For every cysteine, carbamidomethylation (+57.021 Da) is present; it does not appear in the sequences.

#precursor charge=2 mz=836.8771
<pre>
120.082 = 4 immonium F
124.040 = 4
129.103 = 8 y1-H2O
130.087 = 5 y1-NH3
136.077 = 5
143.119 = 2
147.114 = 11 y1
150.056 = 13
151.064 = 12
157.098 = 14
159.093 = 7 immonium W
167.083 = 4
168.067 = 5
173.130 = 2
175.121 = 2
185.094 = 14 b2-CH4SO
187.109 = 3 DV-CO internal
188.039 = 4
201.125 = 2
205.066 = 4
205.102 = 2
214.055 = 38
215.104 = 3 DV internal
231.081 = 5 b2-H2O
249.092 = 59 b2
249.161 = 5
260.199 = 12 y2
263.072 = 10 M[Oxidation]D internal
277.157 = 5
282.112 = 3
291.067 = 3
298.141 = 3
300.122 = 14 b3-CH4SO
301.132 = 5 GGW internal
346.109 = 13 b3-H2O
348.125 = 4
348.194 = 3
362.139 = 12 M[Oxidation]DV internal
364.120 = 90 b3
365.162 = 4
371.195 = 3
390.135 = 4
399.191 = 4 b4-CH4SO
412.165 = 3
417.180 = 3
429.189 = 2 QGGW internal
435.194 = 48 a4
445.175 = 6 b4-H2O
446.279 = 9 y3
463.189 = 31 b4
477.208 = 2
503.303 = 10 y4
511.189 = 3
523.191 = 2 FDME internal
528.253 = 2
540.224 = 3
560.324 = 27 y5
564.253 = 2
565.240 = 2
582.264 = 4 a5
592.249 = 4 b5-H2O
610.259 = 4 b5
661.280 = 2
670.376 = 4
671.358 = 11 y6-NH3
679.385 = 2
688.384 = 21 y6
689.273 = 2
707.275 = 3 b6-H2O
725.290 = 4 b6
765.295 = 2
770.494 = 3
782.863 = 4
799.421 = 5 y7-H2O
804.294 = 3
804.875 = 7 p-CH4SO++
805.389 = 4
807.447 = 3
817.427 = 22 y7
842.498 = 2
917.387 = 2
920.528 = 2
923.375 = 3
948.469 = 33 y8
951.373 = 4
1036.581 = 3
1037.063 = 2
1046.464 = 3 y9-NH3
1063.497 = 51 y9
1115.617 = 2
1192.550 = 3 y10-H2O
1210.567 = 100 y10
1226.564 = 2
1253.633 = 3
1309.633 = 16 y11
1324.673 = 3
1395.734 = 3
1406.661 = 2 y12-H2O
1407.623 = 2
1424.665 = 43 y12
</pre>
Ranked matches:
1. TM[Oxidation]DVFDMEQGGWLK: 99%
Modifications: oxidation on M2
Formula: C73H109N17O24S2
Calculated monoisotopic mass: 1671.7273 Da
Precursor error: +7.4 ppm
Cleavages seen: 12 of 13
From protein: Kelch domain-containing protein 8A (KLHDC8A, Q8IYD2)
Position in protein: 244-257
Organism: Homo sapiens
Measured neutral mass: 1671.740 Da

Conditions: The sample is from Homo sapiens. Peptides were generated by digestion with trypsin. The fragments were produced by HCD.